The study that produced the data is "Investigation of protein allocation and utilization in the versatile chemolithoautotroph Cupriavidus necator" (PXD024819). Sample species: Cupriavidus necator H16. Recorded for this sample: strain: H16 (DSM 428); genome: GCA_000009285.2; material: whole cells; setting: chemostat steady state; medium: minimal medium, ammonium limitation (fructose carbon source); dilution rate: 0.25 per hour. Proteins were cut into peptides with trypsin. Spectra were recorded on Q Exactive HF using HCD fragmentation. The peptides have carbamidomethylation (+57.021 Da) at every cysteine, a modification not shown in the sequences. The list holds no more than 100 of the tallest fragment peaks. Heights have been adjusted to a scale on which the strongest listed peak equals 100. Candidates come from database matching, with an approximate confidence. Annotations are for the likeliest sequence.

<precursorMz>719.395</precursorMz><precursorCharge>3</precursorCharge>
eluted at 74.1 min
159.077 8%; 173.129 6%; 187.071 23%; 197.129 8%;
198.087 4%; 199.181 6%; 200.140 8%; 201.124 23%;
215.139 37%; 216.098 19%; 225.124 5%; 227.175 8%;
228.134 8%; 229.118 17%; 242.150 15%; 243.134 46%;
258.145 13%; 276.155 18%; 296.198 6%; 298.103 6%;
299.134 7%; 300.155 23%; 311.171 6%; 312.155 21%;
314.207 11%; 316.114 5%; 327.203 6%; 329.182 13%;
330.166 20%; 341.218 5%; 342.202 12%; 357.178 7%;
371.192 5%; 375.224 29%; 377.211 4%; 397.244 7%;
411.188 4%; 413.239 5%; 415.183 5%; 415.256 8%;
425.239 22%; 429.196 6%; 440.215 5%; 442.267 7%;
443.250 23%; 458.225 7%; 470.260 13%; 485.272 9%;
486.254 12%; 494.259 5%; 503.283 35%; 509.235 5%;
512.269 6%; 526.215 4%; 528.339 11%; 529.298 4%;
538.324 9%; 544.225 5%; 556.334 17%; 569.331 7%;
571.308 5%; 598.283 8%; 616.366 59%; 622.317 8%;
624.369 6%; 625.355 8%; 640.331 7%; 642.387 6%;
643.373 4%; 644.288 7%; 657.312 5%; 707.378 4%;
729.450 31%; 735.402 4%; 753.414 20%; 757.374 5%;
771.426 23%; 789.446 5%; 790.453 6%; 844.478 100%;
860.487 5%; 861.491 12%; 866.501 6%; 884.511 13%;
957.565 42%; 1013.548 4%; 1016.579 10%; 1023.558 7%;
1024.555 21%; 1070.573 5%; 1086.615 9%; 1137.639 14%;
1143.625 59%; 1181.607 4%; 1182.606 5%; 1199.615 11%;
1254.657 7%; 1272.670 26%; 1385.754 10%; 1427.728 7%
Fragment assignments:
y2 +EK 276.155
y3 +V 375.224
y4 +Q 503.283
y5 +L 616.366
y6 +I 729.450
y7 +D 844.478
y8 +I 957.565
y10 +GE 1143.625
y11 +E 1272.670
y12 +L 1385.754
b2 +LE 243.134
b3 +S 330.166
b4 +L 443.250
b5 +L 556.334
b7 +SQ 771.426
b8 +L 884.511
b9 +E 1013.548
b10 +G 1070.573
b11 +E 1199.615
b13 +ID 1427.728
y2-H2O 258.145
y4-H2O 485.272
y4-NH3 486.254
y11-H2O 1254.657
b2-H2O 225.124
b3-H2O 312.155
b4-H2O 425.239
b5-H2O 538.324
b6-H2O 625.355
b7-H2O 753.414
b8-H2O 866.501
b11-H2O 1181.607
a2 215.139
a4 415.256
a5 528.339
int(EG-CO) 159.077
int(SL-CO) 173.129
int(EG) 187.071
int(SQ-H2O) 198.087
int(LL-CO) 199.181
int(QV-CO) 200.140
int(SL) 201.124
int(SQ) 216.098
int(LL) 227.175
int(QV) 228.134
int(ID) 229.118
int(QL) 242.150
int(SLL-H2O) 296.198
int(EGE-H2O) 298.103
int(LEG) 300.155
int(LSQ-H2O) 311.171
int(SLL) 314.207
int(EGE) 316.114
int(LSQ) 329.182
int(LQV) 341.218
int(IDI) 342.202
int(QVE) 357.178
int(QLE) 371.192
int(GEID) 415.183
int(LEGE) 429.196
int(LLSQ) 442.267
int(SQLE) 458.225
int(DILQ) 470.260
b11-H2O+i 1182.606
Best candidate: LESLLSQLEGEIDILQVEK
Probability correct: 99%
Modified residues: none; Elemental formula: C95H162N22O34; Backbone bonds with an ion: 15 of 18; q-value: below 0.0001; Protein match: Lon protease (lon, Q0KBK2); Location: 197-215; Residues whose order the peaks leave open: L1-E2, S6-Q7, E18-K19